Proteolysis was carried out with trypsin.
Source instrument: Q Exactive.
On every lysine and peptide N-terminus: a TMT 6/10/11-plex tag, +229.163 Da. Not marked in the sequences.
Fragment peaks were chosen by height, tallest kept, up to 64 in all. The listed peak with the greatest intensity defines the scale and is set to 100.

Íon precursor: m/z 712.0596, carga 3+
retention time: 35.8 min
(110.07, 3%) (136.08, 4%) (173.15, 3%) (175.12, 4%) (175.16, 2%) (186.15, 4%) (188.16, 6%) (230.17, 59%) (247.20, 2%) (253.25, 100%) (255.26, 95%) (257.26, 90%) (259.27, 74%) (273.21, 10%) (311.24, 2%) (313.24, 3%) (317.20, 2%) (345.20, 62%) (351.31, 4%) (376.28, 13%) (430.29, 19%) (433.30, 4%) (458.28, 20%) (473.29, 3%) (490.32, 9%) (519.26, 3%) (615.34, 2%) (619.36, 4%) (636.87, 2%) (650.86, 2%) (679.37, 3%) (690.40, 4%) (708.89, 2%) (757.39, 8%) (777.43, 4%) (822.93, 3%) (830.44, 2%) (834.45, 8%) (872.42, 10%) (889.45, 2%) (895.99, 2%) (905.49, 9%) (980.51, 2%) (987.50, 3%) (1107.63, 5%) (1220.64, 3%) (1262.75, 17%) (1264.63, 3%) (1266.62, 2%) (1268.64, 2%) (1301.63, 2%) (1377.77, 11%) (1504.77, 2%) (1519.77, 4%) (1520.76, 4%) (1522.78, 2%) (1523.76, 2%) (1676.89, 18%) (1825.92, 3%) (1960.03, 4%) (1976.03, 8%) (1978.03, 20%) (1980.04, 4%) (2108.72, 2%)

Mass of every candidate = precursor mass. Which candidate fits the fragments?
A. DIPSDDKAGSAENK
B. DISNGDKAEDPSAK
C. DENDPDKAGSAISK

A fits best. Matched fragment ions of the b and y series: 18 for A, 4 for B and 2 for C.

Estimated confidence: 99%
What each peak is:
230.17  whole tag
317.20  a1
345.20  b1
376.28  y1
430.29  a2
458.28  b2
473.29  y2-NH3
490.32  y2
615.34  b7^2
619.36  y3
650.86  b8^2
679.37  b9^2
690.40  y4
757.39  b5
777.43  y5
822.93  b12^2
834.45  y6
872.42  b6
905.49  y7
1262.75  y8
1377.77  y9
1676.89  y12